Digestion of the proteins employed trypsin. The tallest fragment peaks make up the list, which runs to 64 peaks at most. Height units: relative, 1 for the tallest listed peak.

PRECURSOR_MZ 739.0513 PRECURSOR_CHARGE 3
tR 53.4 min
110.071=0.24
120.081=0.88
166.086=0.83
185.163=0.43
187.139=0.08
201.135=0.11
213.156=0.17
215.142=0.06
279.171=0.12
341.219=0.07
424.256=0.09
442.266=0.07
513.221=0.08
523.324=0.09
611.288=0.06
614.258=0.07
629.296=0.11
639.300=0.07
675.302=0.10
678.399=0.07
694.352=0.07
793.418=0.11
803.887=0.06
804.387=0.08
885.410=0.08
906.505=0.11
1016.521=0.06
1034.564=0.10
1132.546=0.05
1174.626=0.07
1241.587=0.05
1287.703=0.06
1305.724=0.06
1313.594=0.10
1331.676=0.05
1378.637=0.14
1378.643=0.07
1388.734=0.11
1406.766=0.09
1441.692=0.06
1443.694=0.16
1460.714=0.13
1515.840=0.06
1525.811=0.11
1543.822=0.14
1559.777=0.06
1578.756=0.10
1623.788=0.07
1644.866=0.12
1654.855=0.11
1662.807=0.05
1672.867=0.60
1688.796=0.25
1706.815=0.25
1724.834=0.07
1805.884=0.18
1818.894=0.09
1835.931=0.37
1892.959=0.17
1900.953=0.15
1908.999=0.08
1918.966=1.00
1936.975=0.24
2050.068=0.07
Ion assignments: immonium H 110.071, immonium F 120.081, y1 166.086, a2 185.163, y2 279.171, b3 341.219, b4-H2O 424.256, b4 442.266, b5-H2O 523.324, b6 678.399, b7 793.418, b8 906.505, b18-H2O++ 1016.521, b9 1034.564, b11-H2O 1174.626, b12-H2O 1287.703, b12 1305.724, b13 1406.766, b14-H2O 1525.811, b14 1543.822, a15 1644.866, b15-H2O 1654.855, b15 1672.867, b16-NH3 1818.894, b16 1835.931, b17-H2O 1918.966, b17 1936.975, b18 2050.068
First choice: LVQTVHDLQGTITHEYTLF
Reliability: 0.99
PTMs: none
Chemical formula: C101H155N25O31
Monoisotopic mass: 2214.1321 Da
Precursor error: -0.0 ppm
Cleavage: one end was not made by the enzyme